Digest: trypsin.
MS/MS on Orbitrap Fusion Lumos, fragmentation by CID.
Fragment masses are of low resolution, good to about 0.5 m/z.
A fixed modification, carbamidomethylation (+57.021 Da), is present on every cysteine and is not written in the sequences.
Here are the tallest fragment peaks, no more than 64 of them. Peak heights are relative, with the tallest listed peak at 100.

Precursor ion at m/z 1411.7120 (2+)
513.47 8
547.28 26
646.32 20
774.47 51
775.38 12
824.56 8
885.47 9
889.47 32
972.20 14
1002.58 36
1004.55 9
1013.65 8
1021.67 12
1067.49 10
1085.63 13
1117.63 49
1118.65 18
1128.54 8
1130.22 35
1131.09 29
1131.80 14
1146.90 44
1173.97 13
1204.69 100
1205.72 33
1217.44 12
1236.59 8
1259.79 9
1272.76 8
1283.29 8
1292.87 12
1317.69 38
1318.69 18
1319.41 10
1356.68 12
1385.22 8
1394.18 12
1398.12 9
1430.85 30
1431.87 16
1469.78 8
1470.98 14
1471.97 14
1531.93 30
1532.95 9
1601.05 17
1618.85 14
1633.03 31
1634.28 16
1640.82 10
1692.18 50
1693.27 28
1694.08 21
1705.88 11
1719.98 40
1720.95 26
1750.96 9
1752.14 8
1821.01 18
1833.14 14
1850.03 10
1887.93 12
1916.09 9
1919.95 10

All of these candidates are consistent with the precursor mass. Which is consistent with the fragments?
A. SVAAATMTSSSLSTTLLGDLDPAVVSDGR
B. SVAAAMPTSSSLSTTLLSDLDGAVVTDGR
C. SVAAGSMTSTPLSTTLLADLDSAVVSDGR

Answer: B
b and y ions matched in the spectrum: 3 for A, 19 for B and 10 for C.

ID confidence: 0.99
Peaks accounted for:
  547.28 y5
  646.32 y6
  774.47 y8
  889.47 y9
  1002.58 y10
  1117.63 y11
  1204.69 y12
  1317.69 y13
  1430.85 y14
  1531.93 y15
  1633.03 y16
  1719.98 y17
  1833.14 y18
  1919.95 y19
  1146.90 y23++
  1283.29 y26++
  1618.85 b17
  1705.88 b18
  1821.01 b19
  513.47 b6-H2O
  885.47 b10-H2O
  1085.63 b12-H2O
  1916.09 b20-H2O
  775.38 y8 M+1
  1118.65 y11 M+1
  1205.72 y12 M+1
  1318.69 y13 M+1
  1431.87 y14 M+1
  1532.95 y15 M+1
  1720.95 y17 M+1